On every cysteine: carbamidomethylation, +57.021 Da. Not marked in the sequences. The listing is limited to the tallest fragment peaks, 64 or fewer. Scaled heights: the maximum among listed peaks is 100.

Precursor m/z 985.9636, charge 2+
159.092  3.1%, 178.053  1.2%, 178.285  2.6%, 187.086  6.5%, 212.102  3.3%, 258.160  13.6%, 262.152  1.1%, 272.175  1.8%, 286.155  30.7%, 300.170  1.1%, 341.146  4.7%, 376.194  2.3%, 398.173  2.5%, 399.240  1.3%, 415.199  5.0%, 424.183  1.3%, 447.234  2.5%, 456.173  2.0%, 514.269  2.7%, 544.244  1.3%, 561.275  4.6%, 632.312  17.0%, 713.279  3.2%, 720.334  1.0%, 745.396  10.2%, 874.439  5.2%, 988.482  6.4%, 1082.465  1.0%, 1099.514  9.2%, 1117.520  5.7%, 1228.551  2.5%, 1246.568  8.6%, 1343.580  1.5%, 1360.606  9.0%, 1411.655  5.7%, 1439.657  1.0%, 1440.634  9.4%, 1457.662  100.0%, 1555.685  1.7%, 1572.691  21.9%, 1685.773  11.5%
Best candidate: VWLDPNET(fo)NEIANANSR (fairly confident, 90%)
Modifications: formylation on T8; Formula: C83H127N25O31; Theoretical neutral mass: 1969.9130 Da; Intensity explained: 93%; Backbone bonds with an ion: 14 of 16; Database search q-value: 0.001; Protein: Large ribosomal subunit protein eL19 (Rpl19, P84099); Protein positions: 22-38; Taxon: Mus musculus; Measured neutral mass: 1969.913 Da; Order not shown by the fragments: V1-W2, S16-R17
Identified fragments:
159.092  3.1% <Imm-W>, 178.053  1.2% <none>, 178.285  2.6% <none>, 187.086  6.5% <none>, 212.102  3.3% <internal PN>, 258.160  13.6% <a2>, 262.152  1.1% <y2>, 272.175  1.8% <internal WL-CO>, 286.155  30.7% <b2>, 300.170  1.1% <internal WL>, 341.146  4.7% <internal PNE>, 376.194  2.3% <y3>, 398.173  2.5% <none>, 399.240  1.3% <b3>, 415.199  5.0% <internal WLD>, 424.183  1.3% <none>, 447.234  2.5% <y4>, 456.173  2.0% <internal DPNE>, 514.269  2.7% <b4>, 544.244  1.3% <y5-NH3>, 561.275  4.6% <y5>, 632.312  17.0% <y6>, 713.279  3.2% <internal PNET(fo)NE>, 720.334  1.0% <y13-H2O^2>, 745.396  10.2% <y7>, 874.439  5.2% <y8>, 988.482  6.4% <y9>, 1082.465  1.0% <none>, 1099.514  9.2% <y10-H2O>, 1117.520  5.7% <y10>, 1228.551  2.5% <y11-H2O>, 1246.568  8.6% <y11>, 1343.580  1.5% <y12-NH3>, 1360.606  9.0% <y12>, 1411.655  5.7% <none>, 1439.657  1.0% <y13-H2O>, 1440.634  9.4% <y13-NH3>, 1457.662  100.0% <y13>, 1555.685  1.7% <none>, 1572.691  21.9% <y14>, 1685.773  11.5% <y15>

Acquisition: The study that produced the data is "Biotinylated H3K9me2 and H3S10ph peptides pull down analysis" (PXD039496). Sample species: Mus musculus. Proteolysis: trypsin. The instrument used was Orbitrap Fusion Lumos. Processing: isotope clusters collapsed and converted to charge 1; other peaks left as measured.